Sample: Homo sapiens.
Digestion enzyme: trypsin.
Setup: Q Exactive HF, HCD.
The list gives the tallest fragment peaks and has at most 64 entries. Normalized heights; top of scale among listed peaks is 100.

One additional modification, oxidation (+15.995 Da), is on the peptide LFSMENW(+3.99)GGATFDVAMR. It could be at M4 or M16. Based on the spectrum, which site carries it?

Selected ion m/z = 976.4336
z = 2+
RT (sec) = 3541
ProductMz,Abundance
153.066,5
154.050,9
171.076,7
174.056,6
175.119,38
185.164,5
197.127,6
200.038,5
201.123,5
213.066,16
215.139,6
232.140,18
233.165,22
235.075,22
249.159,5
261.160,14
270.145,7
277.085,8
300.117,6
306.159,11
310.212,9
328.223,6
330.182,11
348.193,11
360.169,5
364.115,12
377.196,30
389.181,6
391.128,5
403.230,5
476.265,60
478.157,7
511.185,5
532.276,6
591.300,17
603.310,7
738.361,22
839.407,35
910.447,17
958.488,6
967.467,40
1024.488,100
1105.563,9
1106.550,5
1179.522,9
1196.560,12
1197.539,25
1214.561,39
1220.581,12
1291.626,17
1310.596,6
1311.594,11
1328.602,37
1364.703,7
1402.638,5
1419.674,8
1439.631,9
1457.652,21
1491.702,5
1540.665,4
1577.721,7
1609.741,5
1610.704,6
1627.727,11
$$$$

M4 is the site: LFSM(+15.99)ENW(+3.99)GGATFDVAMR. When tested against y4 at 476.265, y9 at 967.467 and y10 at 1024.488, the placement at M4 holds and the placement at M16 does not.

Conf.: 0.90
Interpreted peaks: y1 = 175.119; a2 = 233.165; SM(+15.99) internal = 235.075; b2 = 261.160; M(+15.99)E internal = 277.085; y2 = 306.159; b3-H2O = 330.182; b3 = 348.193; y3-NH3 = 360.169; SM(+15.99)E internal = 364.115; y3 = 377.196; M(+15.99)EN internal = 391.128; y4 = 476.265; SM(+15.99)EN internal = 478.157; FSM(+15.99)E internal = 511.185; y6 = 738.361; y7 = 839.407; y8 = 910.447; y9 = 967.467; y10 = 1024.488; y11-H2O = 1196.560; y11-NH3 = 1197.539; y11 = 1214.561; y12-H2O = 1310.596; y12 = 1328.602; y13-H2O = 1439.631; y13 = 1457.652